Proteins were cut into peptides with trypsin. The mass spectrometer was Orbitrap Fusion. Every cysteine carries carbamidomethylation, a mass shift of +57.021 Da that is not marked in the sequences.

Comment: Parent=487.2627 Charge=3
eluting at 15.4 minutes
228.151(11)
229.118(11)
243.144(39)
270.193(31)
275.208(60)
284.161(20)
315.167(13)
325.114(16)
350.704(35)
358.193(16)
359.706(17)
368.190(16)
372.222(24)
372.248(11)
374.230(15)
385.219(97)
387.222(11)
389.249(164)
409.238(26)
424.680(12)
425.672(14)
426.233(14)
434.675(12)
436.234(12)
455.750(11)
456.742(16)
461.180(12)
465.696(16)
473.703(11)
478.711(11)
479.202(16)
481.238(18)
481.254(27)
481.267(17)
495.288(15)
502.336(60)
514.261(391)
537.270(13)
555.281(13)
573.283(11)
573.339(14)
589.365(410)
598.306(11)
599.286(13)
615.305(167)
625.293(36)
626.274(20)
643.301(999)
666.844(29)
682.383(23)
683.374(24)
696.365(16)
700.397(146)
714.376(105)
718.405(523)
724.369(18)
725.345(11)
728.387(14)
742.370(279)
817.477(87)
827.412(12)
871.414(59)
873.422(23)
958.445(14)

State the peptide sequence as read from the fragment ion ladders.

Taking the precursor at m/z 487.2627 with its charge of 3+, we get a neutral mass of 1458.766 Da.

y fragments, read from the C-terminus, starting with one water and one proton (19.018):
y2 275.208: +256.190 = a mass that would fit K + K
y3 389.249: +114.041 = N
y4 502.336: +113.087 = L/I
y5 589.365: +87.029 = S
y6 718.405: +129.040 = E
y7 817.477: +99.072 = V
MH+ exceeds the last y ion by 642.30, corresponding to an unassigned stretch

Beginning at a proton (1.007), read the b ions from the N-terminus:
b2 270.193: +269.186 = a gap that could be L/I + R
b3 385.219: +115.026 = D
b4 514.261: +129.042 = E
b5 643.301: +129.040 = E
b6 742.370: +99.069 = V
b7 871.414: +129.044 = E
b8 958.445: +87.031 = S

These steps get as far as [gap 269.186]DEEVESLN[gap 256.190], leaving the gaps open. Each L may be isoleucine.

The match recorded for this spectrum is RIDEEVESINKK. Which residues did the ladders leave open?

RI weighs 269.185, for the gap of 269.186.
KK weighs 256.190, for the gap of 256.190.
Total: 1458.768 Da calculated, 1458.766 Da from the precursor.

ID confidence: 0.99
Fragment annotation:
643.30	b(5)
718.41	y(6)
589.37	y(5)
514.26	b(4)
742.37	b(6)
615.31	a(5)
389.25	y(3)
700.40	y(6)-18
714.38	a(6)
385.22	b(3)
817.48	y(7)
502.34	y(4)
275.21	y(2)
871.41	b(7)
243.14	int. NK
625.29	b(5)-18
350.70	y(6)-18^2+
270.19	b(2)
481.25	precursor-18^3+
409.24	y(7)^2+
372.22	y(3)-17
626.27	b(5)-17
359.71	y(6)^2+
368.19	b(3)-17
958.45	b(8)
315.17	int. SIN
229.12	int. ID
725.35	b(6)-17